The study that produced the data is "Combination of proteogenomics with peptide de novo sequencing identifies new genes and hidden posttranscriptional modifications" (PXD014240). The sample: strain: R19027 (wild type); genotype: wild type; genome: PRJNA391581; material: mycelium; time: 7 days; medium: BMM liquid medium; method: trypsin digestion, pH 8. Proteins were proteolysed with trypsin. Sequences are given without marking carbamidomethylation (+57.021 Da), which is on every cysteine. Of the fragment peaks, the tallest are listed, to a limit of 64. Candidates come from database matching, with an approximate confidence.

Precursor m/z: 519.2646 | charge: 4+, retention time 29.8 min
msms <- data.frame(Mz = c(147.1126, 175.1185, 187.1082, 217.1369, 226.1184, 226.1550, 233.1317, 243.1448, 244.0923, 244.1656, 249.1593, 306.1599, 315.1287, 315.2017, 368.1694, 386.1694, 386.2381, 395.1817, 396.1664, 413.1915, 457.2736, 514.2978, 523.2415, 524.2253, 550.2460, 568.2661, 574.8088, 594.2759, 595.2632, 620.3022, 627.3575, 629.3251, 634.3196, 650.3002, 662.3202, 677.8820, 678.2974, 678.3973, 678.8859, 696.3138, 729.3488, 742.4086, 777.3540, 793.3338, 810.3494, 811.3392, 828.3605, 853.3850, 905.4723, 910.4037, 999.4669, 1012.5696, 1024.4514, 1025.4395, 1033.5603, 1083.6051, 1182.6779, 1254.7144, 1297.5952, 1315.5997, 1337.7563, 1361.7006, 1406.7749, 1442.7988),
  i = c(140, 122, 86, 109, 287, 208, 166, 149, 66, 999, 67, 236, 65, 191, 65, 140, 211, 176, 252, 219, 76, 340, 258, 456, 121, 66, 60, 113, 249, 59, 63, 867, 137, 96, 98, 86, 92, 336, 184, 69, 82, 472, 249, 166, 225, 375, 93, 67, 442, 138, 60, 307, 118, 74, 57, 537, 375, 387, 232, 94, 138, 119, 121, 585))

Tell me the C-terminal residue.
Lysine (K).

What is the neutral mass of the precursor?
In daltons, 2073.029, from (m/z − 1.00728) × 4.

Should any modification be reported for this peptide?
Yes (deamidation on N13).

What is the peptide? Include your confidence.
QFHQATDVNKYIN(deam)GAAAPK 0.99

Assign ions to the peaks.
y1 147.1126
y2-H2O 226.1550
internal-NK 243.1448
internal-N(deam)GA 244.0923
y2 244.1656
internal-N(deam)GAA 315.1287
y3 315.2017
y4 386.2381
b3-H2O 395.1817
b3-NH3 396.1664
b3 413.1915
y5 457.2736
y6 514.2978
b4-H2O 523.2415
b4-NH3 524.2253
b5-H2O 594.2759
b5-NH3 595.2632
y7 629.3251
b6-NH3 696.3138
y8 742.4086
b7-H2O 810.3494
b7-NH3 811.3392
b7 828.3605
y9 905.4723
b8-NH3 910.4037
b9-NH3 1024.4514
y10 1033.5603
b11-NH3 1315.5997
y13 1361.7006

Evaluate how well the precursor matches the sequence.
We calculate m/z 519.2643, so the error is +0.6 ppm.

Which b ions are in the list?
b3 and b7.